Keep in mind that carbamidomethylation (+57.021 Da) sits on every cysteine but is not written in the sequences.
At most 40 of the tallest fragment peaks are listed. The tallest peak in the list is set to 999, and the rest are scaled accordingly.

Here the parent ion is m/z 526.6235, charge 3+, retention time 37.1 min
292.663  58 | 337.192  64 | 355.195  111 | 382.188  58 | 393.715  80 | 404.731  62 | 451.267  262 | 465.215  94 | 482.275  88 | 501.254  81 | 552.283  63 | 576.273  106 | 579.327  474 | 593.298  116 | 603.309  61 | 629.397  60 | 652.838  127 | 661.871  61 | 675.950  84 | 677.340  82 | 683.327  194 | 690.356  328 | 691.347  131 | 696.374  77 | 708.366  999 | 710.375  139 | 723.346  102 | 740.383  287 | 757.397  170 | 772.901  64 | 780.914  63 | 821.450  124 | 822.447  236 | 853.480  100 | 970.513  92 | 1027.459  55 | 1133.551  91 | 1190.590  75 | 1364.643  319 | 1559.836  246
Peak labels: {"337.192": "b3-NH3", "451.267": "y3", "482.275": "b4", "579.327": "y4", "593.298": "b5-NH3", "652.838": "y10-NH3(2+)", "690.356": "y5-H2O", "691.347": "y5-NH3", "708.366": "y5", "740.383": "b6-NH3", "757.397": "b6", "821.450": "y6"}
Assignment: QKPQQFIEQYLR (confidence 0.90)
Modified residues: none
Calculated mass: 1576.8362 Da
Precursor mass error: +7.9 ppm
Intensity explained: 52%
Backbone bonds with an ion: 5 of 11
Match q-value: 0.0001
Taxon: Flavobacterium johnsoniae
Precursor neutral mass: 1576.849 Da

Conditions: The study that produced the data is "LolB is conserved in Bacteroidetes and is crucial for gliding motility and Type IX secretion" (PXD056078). In terms of species, the sample is from Flavobacterium johnsoniae. Proteins were subjected to digestion with trypsin. Instrument: timsTOF Pro.